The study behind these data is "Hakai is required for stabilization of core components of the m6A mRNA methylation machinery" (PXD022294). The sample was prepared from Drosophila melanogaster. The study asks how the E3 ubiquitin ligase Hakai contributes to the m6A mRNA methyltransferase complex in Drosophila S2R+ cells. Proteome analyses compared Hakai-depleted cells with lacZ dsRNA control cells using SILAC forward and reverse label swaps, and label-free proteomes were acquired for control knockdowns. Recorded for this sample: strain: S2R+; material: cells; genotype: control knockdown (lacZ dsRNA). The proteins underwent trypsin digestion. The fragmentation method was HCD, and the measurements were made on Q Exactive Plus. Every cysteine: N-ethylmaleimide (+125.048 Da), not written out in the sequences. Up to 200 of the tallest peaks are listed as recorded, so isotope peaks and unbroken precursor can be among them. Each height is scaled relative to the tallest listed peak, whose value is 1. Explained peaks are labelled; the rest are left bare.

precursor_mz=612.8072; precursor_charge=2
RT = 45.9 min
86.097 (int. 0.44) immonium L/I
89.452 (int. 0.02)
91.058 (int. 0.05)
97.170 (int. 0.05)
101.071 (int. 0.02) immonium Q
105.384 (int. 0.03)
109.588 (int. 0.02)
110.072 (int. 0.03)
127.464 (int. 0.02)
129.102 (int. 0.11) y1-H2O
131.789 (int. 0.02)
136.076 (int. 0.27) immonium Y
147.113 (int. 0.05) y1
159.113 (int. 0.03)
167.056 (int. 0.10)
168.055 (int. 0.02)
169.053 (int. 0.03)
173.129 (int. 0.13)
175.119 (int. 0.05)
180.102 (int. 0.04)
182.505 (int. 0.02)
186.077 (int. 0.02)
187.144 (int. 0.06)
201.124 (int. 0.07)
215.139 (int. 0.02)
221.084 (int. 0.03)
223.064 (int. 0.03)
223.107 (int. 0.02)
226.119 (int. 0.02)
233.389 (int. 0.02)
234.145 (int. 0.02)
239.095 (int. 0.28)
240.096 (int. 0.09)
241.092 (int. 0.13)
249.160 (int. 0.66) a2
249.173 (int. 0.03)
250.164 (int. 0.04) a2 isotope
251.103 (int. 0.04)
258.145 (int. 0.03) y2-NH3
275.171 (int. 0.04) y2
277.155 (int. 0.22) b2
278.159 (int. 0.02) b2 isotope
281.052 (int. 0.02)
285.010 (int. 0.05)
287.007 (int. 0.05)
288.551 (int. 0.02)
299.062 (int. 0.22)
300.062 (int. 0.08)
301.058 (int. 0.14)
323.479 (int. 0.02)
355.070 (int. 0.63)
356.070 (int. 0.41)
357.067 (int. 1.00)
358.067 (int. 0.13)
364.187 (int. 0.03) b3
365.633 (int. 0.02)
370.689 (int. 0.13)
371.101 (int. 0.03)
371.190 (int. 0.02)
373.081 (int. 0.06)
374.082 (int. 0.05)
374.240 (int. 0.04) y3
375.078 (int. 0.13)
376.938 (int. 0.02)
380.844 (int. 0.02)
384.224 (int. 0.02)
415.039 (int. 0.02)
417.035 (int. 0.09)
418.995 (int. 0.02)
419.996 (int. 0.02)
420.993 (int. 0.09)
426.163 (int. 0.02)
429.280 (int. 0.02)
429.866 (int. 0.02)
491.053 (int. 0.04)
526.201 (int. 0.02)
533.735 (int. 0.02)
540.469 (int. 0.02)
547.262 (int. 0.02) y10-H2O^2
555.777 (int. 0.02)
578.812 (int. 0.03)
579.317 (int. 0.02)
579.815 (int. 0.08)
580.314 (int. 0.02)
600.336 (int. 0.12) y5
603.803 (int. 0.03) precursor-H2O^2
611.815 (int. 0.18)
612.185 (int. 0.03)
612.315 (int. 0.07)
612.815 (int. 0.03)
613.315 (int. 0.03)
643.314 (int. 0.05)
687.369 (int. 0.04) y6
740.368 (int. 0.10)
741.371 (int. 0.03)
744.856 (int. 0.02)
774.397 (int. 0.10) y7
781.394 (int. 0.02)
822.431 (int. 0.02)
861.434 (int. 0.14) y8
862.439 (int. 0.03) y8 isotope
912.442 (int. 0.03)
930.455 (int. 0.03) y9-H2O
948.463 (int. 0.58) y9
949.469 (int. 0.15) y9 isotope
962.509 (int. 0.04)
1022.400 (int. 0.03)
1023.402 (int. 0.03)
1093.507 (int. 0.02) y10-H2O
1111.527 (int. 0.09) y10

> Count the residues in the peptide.
Residues: 11.

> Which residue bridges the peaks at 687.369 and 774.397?
Taking the difference yields 87.028, in agreement with serine (S), residue mass 87.032.

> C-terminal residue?
Lysine, symbol K.

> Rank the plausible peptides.
IYSSSSPEVQK
Probability: 0.99